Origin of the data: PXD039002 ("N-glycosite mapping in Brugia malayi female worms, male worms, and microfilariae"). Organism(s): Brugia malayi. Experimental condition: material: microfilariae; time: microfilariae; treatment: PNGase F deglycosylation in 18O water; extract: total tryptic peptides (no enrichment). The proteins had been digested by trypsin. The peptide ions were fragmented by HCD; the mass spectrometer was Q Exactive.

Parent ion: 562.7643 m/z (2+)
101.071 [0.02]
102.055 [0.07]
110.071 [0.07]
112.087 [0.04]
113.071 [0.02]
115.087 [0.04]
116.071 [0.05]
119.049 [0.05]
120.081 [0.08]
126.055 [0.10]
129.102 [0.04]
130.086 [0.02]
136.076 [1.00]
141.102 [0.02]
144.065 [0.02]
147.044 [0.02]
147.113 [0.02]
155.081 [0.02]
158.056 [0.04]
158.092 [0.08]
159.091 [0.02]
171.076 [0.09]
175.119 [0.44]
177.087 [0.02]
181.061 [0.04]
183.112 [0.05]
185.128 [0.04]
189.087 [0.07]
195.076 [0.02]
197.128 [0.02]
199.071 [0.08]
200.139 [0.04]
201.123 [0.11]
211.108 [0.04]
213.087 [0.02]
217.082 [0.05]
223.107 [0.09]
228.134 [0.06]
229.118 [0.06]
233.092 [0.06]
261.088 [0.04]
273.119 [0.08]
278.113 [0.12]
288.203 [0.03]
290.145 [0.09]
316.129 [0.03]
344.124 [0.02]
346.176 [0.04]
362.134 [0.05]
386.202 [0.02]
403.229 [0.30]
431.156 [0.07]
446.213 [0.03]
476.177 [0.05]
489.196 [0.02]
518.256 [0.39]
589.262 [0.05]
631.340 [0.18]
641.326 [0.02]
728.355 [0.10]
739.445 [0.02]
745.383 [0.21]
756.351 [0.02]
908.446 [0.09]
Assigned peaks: y1 +R = 175.119, y2 +D = 290.145, y3 +I = 403.229, y4 +D = 518.256, y5 +L = 631.340, y6 +N = 745.383, y7 +Y = 908.446, b2 +ES = 217.082, y1-17 = 158.092, y2-17 = 273.119, y3-17 = 386.202, y6-17 = 728.355, y7-17(2+) = 446.213, b2-18 = 199.071, b3-18 = 362.134, b4-18 = 476.177, b5-18 = 589.262, a1 = 102.055, a2 = 189.087, int(NL-28) = 200.139, int(LD-28) = 201.123, int(NL) = 228.134, int(LD) = 229.118, int(YN) = 278.113, imm R-17 = 112.087, imm Y = 136.076
First choice: ESYNLDIDR (confidence 0.99)
Modifications: none | Elemental formula: C47H73N13O19 | Precursor mass error: -0.5 ppm | Bond coverage: 7 of 8